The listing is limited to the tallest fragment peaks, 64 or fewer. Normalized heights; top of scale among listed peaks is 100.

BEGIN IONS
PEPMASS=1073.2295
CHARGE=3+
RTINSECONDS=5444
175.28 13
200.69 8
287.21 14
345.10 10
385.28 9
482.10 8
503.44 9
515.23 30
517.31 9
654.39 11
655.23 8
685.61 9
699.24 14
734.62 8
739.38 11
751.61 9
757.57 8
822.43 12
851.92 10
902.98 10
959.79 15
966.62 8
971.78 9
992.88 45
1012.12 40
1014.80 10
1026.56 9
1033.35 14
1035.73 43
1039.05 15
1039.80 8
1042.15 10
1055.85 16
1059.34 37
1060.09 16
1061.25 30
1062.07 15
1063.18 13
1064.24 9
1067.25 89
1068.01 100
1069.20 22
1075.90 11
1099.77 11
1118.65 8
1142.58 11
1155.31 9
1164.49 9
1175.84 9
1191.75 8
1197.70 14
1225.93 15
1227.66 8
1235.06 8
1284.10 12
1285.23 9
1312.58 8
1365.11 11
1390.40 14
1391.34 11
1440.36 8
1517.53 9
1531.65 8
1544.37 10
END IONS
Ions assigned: no assignments
Sequence: none found
Observed mass: 3216.667 Da

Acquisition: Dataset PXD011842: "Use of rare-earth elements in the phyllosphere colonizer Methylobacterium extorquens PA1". The sample under study is from Methylorubrum extorquens PA1. Enzymatic digestion was performed using trypsin. Setup: Orbitrap Fusion, HCD. Fragment m/z values are accurate only to about 0.5.